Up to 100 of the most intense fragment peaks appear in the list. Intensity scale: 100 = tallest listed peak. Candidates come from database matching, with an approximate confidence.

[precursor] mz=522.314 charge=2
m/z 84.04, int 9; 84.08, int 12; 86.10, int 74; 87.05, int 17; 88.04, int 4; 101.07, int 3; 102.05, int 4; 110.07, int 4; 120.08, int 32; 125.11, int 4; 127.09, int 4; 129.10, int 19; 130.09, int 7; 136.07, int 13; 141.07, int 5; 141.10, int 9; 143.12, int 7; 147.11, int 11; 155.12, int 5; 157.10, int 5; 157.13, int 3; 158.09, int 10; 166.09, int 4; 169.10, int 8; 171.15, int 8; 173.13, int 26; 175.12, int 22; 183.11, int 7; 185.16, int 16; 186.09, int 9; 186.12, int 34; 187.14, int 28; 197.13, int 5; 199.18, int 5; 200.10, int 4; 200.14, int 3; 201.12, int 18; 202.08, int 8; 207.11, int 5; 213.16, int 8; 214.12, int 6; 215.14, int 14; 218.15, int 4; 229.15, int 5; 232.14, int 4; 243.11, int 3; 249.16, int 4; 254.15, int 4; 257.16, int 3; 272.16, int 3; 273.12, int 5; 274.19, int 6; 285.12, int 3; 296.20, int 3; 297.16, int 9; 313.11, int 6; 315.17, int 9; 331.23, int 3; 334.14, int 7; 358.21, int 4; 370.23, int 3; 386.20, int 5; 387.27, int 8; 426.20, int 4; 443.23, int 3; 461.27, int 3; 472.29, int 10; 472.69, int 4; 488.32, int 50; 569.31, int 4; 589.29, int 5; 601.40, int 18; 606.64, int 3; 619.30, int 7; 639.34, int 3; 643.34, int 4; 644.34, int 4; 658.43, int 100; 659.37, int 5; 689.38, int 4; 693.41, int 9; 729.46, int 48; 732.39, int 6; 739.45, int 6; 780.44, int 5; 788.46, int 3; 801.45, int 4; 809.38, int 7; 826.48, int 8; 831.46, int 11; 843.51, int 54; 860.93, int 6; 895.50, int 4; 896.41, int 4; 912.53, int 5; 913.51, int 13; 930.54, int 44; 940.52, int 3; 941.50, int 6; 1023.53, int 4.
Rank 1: LSNAGITIVR - 99%
Formula: C45H82N14O14; Monoisotopic mass: 1042.6135 Da; Share of listed intensity explained: 62%; Cleavages seen: 9 of 9; Source protein: DNA-binding protein SMUBP-2 (KIW84_063217, A0A9D4WAK4); Protein's organism: Pisum sativum; Observed mass: 1042.613 Da; Order not shown by the fragments: none
Fragment ions:
658.43  y6
86.10  L/I immonium
843.51  y8
488.32  y4
729.46  y7
930.54  y9
187.14  internal IT-CO
173.13  a2
175.12  y1
601.40  y5
201.12  b2
87.05  N immonium
185.16  internal IV-CO
215.14  internal IT
913.51  y9-NH3
158.09  y1-NH3
297.16  b3-H2O
186.09  internal NA
315.17  b3
202.08  internal SN
213.16  internal IV
387.27  y3
826.48  y8-NH3
183.11  b2-H2O
274.19  y2
197.13  internal IT-H2O
912.53  y9-H2O
386.20  b4
273.12  internal SNA
358.21  a4
254.15  internal GIT-H2O
426.20  b5-NH3
243.11  internal NAG
257.16  y2-NH3
443.23  b5
272.16  internal GIT

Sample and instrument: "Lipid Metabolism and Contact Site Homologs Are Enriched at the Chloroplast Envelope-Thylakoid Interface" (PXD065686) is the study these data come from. The sample was prepared from Lathyrus oleraceus. The sample: material: chloroplast membrane fraction; extract: sucrose gradient membrane fraction, in-gel tryptic digest. Protease used: trypsin. Mass spectrometer used: Orbitrap Eclipse.